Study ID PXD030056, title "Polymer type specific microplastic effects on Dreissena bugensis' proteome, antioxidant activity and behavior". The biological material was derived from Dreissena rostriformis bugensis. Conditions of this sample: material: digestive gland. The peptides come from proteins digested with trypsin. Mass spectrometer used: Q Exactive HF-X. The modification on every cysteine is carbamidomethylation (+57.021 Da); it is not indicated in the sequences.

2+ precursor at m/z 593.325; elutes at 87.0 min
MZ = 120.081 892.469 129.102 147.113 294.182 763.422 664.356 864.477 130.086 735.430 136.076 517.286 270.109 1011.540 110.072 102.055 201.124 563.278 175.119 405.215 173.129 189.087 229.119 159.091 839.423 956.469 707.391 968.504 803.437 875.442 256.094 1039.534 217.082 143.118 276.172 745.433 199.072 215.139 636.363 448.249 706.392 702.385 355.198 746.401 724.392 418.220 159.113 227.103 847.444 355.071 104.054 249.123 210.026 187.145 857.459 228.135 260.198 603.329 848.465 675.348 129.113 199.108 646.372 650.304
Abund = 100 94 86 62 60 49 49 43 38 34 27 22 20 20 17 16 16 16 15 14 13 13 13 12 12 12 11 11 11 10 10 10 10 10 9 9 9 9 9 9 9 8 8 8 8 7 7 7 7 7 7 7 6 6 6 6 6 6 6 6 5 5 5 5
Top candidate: RNFVFVEFK, 99%
Modifications: none; Calculated mass: 1184.6342 Da; Bond coverage: 6 of 8; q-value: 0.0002; Source protein: RRM domain-containing protein (DPMN_181670, A0A9D4DFQ5); Order not shown by the fragments: R1-F3
Annotated peaks:
147.113	y1+
294.182	y2+
418.220	b3+
517.286	b4+
664.356	b5+
763.422	b6+
892.469	b7+
1039.534	b8+
129.102	y1-H2O+
130.086	y1-NH3+
276.172	y2-H2O+
405.215	y3-H2O+
1011.540	y8-H2O+
746.401	b6-NH3+
875.442	b7-NH3+
129.113	a1+
636.363	a5+
735.430	a6+
864.477	a7+
201.124	internal VE-CO
229.119	internal VE
102.055	immonium E
120.081	immonium F